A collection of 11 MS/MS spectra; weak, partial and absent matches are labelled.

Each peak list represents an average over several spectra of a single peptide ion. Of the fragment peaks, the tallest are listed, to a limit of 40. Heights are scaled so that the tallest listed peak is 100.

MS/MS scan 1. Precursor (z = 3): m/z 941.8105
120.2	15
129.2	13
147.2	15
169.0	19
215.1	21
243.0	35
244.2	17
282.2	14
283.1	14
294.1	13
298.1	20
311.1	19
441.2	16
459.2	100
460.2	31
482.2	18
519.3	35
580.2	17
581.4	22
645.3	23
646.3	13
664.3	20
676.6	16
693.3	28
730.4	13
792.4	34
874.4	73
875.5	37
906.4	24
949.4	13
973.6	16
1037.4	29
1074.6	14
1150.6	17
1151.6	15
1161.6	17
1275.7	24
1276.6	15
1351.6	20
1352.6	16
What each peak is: 147.2 (y1 +K), 294.1 (y2 +F), 664.3 (y6), 874.4 (y8 +PI), 973.6 (y9 +V), 1074.6 (y10 +T), 1161.6 (y11 +S), 581.4 (y11^2), 1275.7 (y12 +N), 298.1 (b2 +HC(cam)), 580.2 (b5 +PNA), 693.3 (b6 +L), 792.4 (b7 +V), 906.4 (b8 +N), 1037.4 (b9 +M), 519.3 (b9^2), 1150.6 (b10 +I), 120.2 (immonium F), 1276.6 (y12 M+1)
Potential peptides:
- HC(cam)PNALVNMISN(deam)PVNSTVPIAAEVFK, 65%
- HC(cam)PNALVNMISNPVN(deam)STVPIAAEVFK, 35%

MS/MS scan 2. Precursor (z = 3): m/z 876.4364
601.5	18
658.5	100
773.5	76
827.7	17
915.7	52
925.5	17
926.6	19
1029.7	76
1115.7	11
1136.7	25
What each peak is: 601.5 (y5), 658.5 (y6 +G), 773.5 (y7 +D), 915.7 (y9 +AA), 1029.7 (y10 +N), 827.7 (y8-NH3)
Potential peptides:
- IENSEGLDHFDDILNAADGIIISR, 60%

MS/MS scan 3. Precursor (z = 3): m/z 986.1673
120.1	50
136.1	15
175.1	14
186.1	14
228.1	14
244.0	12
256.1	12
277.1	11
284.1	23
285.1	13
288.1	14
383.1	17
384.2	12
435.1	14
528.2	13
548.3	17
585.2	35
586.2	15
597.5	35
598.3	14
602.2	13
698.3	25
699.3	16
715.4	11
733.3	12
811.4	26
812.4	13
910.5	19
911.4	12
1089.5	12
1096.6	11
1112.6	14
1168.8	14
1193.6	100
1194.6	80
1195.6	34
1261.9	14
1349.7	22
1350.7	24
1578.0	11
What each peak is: 175.1 (y1 +R), 528.2 (y4 +HSE), 585.2 (y5 +G), 698.3 (y6 +L), 811.4 (y7 +I), 910.5 (y8 +V), 1096.6 (y9 +W), 1193.6 (y10 +P), 1349.7 (y12 +GV), 1578.0 (y14 +N(deam)L), 1112.6 (y20^2), 1261.9 (y23^2 +GEI), 186.1 (b3 +GGA), 733.3 (b8), 602.2 (b7-H2O), 715.4 (b8-H2O), 597.5 (y16^3 or y10^2), 120.1 (immonium F), 586.2 (y5 M+1), 812.4 (y7 M+1), 911.4 (y8 M+1), 1194.6 (y10 M+1)
Potential peptides:
- GGAFTGEISAEM(ox)LVN(deam)LGVPWVILGHSER, 99%

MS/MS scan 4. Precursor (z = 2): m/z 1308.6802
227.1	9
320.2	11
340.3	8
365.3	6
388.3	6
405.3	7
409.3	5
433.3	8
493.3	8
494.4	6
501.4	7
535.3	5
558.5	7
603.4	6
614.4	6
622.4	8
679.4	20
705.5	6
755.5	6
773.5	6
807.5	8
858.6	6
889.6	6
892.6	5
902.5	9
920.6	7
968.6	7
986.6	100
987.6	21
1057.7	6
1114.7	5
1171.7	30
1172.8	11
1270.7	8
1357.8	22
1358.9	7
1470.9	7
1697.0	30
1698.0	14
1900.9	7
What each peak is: 365.3 (y3 +SMK), 493.3 (y4 +Q), 679.4 (y5 +W), 889.6 (y7 +PI), 986.6 (y8 +P), 1057.7 (y9 +A), 1114.7 (y10 +G), 1171.7 (y11 +G), 1270.7 (y12 +V), 1357.8 (y13 +S), 1470.9 (y14 +I), 1697.0 (y16 +PE), 1900.9 (y18 +GF), 320.2 (b3 +FDG), 433.3 (b4 +I), 603.4 (b6 +LG), 773.5 (b8 +LG), 920.6 (b9 +F), 968.6 (y8-H2O), 755.5 (b8-H2O), 902.5 (b9-H2O), 405.3 (a4), 892.6 (a9), 987.6 (y8 M+1), 1172.8 (y11 M+1), 1358.9 (y13 M+1), 1698.0 (y16 M+1)
Potential peptides:
- FDGILGLGFPEISVGGAPPIWQSMK, 99%

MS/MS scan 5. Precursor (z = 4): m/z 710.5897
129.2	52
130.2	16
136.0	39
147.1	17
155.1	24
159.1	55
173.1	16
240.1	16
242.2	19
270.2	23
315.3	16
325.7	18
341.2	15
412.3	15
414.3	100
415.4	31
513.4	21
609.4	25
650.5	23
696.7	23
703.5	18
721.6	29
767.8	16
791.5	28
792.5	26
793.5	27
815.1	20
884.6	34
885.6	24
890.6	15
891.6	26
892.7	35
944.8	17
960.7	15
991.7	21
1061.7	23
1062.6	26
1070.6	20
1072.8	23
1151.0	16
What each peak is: 147.1 (y1 +K), 414.3 (y4 +PGL), 513.4 (y5 +V), 650.5 (y6 +H), 325.7 (y6^2), 721.6 (y7 +A), 884.6 (y8 +Y), 1070.6 (y9 +W), 944.8 (y16^2), 696.7 (y18^3 +AQ), 1072.8 (y19^2 +G), 1151.0 (y21^2 +GV), 767.8 (y21^3), 791.5 (y22^3 +A), 155.1 (b2 +GP), 270.2 (b3 +N(deam)), 129.2 (y1-H2O), 703.5 (y7-H2O), 242.2 (a3), 136.0 (immonium Y), 159.1 (immonium W), 415.4 (y4 M+1)
Potential peptides:
- GPN(deam)GAAAGVGAQHSQC(cam)YAAWYAHVPGLK, 85%
- GPNGAAAGVGAQHSQ(deam)C(cam)YAAWYAHVPGLK, 5%

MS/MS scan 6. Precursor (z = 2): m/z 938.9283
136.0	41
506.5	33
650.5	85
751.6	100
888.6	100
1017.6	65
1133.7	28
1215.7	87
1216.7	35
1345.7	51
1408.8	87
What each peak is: 650.5 (y5), 751.6 (y6 +T), 888.6 (y7 +H), 1017.6 (y8 +E), 1408.8 (y11 +EM(ox)D)
Potential peptides:
- GSPNIEM(ox)DEHTFLTNR, 90%

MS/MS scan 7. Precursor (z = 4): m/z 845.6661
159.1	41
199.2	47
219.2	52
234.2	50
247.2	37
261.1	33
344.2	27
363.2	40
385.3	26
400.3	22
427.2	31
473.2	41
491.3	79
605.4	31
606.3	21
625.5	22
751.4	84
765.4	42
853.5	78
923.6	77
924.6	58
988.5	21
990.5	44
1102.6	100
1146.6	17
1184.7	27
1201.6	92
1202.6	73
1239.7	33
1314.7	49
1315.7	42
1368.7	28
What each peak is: 234.2 (y2 +SK), 363.2 (y3 +E), 605.4 (y5 +IQ(deam)), 853.5 (y7 +TF), 427.2 (y7^2), 924.6 (y8 +A), 1239.7 (y11 +EDA), 1368.7 (y12 +E), 247.2 (b2 +FV), 988.5 (b9), 1314.7 (b26^2), 344.2 (b3-NH3), 219.2 (a2)
Potential peptides:
- FVNDPQTEGIVLIGEIGGTAEEDAATFIQ(deam)ESK, 45%
- FVN(deam)DPQTEGIVLIGEIGGTAEEDAATFIQESK, 25%
- FVNDPQ(deam)TEGIVLIGEIGGTAEEDAATFIQESK, 15%

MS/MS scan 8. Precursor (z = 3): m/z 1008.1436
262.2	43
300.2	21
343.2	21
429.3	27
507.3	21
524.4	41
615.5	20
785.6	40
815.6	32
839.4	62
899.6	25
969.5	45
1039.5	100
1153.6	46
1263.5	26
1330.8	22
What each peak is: 262.2 (y2 +DK), 524.4 (y4 +FD), 839.4 (y7 +ADE), 1039.5 (y9 +AE), 785.6 (b7), 507.3 (y4-NH3), 1263.5 (y11-NH3), 343.2 (a3), 899.6 (a9)
Potential peptides:
- KIEDAIDAAISW(ox)LDANQLAEADEFDDK, 60%

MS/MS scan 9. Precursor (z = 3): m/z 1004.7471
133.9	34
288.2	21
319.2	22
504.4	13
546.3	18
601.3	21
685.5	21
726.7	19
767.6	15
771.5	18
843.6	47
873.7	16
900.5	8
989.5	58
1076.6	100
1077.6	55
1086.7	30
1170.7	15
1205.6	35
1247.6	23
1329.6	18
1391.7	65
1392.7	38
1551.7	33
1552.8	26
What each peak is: 288.2 (y2 +IR), 989.5 (y9), 1076.6 (y10 +S), 1205.6 (y11 +E), 1391.7 (y13 +GE), 1551.7 (y14 +C(cam)), 767.6 (y14-H2O^2), 1077.6 (y10 M+1), 1392.7 (y13 M+1), 1552.8 (y14 M+1)
Potential peptides:
- FFGN(deam)LM(ox)DAGMC(cam)SIC(cam)GEESFGTGSDHIR, 35%
- FFGN(deam)LMDAGM(ox)C(cam)SIC(cam)GEESFGTGSDHIR, 25%

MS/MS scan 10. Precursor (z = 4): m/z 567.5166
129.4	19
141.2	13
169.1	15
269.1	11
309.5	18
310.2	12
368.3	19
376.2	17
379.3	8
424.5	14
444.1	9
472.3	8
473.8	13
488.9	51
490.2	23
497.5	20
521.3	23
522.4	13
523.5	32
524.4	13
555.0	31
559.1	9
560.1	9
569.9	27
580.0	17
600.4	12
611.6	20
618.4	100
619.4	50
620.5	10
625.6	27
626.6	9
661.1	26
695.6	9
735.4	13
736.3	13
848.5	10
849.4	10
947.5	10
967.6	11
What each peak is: 310.2 (y2 +YK), 521.3 (y4 +PN), 618.4 (y5 +P), 947.5 (y9), 269.1 (b2 +HM), 735.4 (b6), 368.3 (b6^2), 848.5 (b7 +I), 625.6 (b10^2 +QC(cam)I), 661.1 (b11^2 +A), 600.4 (y5-H2O), 695.6 (b12-H2O^2), 488.9 (b8^2 or b13^3), 619.4 (y5 M+1)
Potential peptides:
- HMQSNHIQC(cam)IASGGQPPNYK, 99%

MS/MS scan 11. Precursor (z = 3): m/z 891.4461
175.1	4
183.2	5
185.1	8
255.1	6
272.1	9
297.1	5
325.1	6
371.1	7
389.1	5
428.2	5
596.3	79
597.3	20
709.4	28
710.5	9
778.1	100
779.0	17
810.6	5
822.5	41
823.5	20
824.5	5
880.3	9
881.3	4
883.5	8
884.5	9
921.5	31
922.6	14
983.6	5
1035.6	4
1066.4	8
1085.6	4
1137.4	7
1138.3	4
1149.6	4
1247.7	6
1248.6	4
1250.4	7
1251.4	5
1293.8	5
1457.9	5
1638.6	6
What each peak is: 175.1 (y1 +R), 272.1 (y2 +P), 371.1 (y3 +V), 428.2 (y4 +G), 596.3 (y6 +PA), 709.4 (y7 +I), 822.5 (y8 +I), 921.5 (y9 +V), 1149.6 (y11 +DI), 1293.8 (y13 +GS), 880.3 (b8), 1066.4 (b10 +GE), 1137.4 (b11 +A), 1250.4 (b12 +L), 1638.6 (b16), 255.1 (y2-NH3), 597.3 (y6 M+1), 710.5 (y7 M+1), 823.5 (y8 M+1), 881.3 (b8 M+1), 922.6 (y9 M+1), 1138.3 (b11 M+1), 1251.4 (b12 M+1)
Potential peptides:
- GFM(ox)GDDQLGEALEGSDIVIIPAGVPR, 99%

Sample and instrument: The material is from Zea mays. Fragmentation mode: HCD. Fragments were measured at unit resolution, so match them within 0.5 m/z.